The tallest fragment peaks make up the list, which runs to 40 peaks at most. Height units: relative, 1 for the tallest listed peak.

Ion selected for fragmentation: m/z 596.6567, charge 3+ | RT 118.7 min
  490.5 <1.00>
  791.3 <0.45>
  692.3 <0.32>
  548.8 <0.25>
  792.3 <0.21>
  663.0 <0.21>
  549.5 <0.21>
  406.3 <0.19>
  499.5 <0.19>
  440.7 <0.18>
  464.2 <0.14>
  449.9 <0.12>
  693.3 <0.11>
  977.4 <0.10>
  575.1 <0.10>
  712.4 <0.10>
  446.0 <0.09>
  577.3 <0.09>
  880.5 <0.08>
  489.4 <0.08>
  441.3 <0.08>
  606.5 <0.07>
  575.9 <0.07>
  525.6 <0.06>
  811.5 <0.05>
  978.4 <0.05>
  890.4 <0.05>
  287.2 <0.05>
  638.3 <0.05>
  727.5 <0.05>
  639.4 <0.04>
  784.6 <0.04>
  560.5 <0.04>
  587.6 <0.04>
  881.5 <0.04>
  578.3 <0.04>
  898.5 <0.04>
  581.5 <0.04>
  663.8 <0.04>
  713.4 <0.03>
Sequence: [+229.1629]-VPTANVSVVDLT[+27.9949]C[+57.0215]R
Conf.: 85%
Modifications: a TMT 6/10/11-plex tag on the N-terminus, formylation on T12 and carbamidomethylation on C13
Chemical formula: C73[13C]4H131N20[15N]O25S
Backbone bonds with an ion: 8 of 13
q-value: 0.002
Precursor neutral mass: 1786.948 Da
Stretches of unproven order: V1-N5, C13-R14
Fragment annotation: 406.3 [b6^2], 440.7 [b7-18^2], 446.0 [y7^2], 449.9 [b7^2], 464.2 [y3], 489.4 [y8^2], 490.5 [b8-18^2], 499.5 [b8^2], 548.8 [b9^2], 577.3 [y4], 578.3 [y4 isotope], 606.5 [b10^2], 663.0 [b11^2], 692.3 [y5], 693.3 [y5 isotope], 712.4 [b5], 713.4 [b5 isotope], 727.5 [b12^2], 791.3 [y6], 792.3 [y6 isotope], 811.5 [b6], 880.5 [b7-18], 890.4 [y7], 898.5 [b7], 977.4 [y8], 978.4 [y8 isotope]

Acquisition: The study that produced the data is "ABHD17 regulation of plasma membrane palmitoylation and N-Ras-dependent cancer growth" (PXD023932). The sample was sourced from Homo sapiens. The sample: strain: OCI-AML3; material: cells. Digestion of the proteins employed trypsin. Method used for fragmentation: CID. Low-resolution MS/MS; allow 0.5 m/z on fragment masses.